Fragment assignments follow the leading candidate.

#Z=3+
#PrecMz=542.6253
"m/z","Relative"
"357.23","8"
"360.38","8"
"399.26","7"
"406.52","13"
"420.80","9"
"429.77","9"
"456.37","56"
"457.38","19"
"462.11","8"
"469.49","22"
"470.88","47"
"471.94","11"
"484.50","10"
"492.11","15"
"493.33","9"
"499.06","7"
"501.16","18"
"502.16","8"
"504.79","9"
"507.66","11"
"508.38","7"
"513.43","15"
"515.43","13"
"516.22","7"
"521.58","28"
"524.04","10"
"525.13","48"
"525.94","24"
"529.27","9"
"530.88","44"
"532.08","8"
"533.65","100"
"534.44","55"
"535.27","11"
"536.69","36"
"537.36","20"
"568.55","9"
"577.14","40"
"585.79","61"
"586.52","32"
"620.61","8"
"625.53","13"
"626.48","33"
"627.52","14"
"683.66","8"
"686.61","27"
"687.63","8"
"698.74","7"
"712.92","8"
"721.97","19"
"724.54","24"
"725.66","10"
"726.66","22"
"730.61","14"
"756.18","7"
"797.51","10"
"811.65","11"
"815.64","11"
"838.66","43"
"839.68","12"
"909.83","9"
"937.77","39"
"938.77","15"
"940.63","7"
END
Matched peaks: y4 at 456.37 | y6 at 686.61 | y7 at 815.64 | y9^2 at 501.16 | b4 at 513.43 | b5 at 626.48 | b6 at 683.66 | b7 at 811.65 | b7^2 at 406.52 | b8 at 940.63 | b8^2 at 470.88 | b9^2 at 521.58 | b10^2 at 585.79 | y7-H2O^2 at 399.26 | b10-H2O^2 at 577.14 | b13^2 or y13-H2O^2 at 726.66 | parent-H2O^3 at 536.69 | y4+i at 457.38 | b5+i at 627.52 | y6+i at 687.63
First choice: REQVIGQETEPALR, very high
Mods: none; Bond coverage: 7 of 13; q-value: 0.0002; Source protein: NADH-ubiquinone oxidoreductase chain 6 (ndhG, D8TE51); Stretches of unproven order: R1-V4, P11-R14

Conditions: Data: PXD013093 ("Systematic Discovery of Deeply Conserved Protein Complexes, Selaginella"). Sample: Selaginella moellendorffii. Co-fractionation mass spectrometry of a native protein extract from the spike moss Selaginella moellendorffii to discover conserved protein complexes. One extract from green tissue was separated by size exclusion chromatography and by a triple-column ion exchange series, and each fraction was analysed by LC-MS/MS. Protease for the digest: trypsin. MS used: Orbitrap Fusion Lumos. Fragment masses are of low resolution, good to about 0.5 m/z.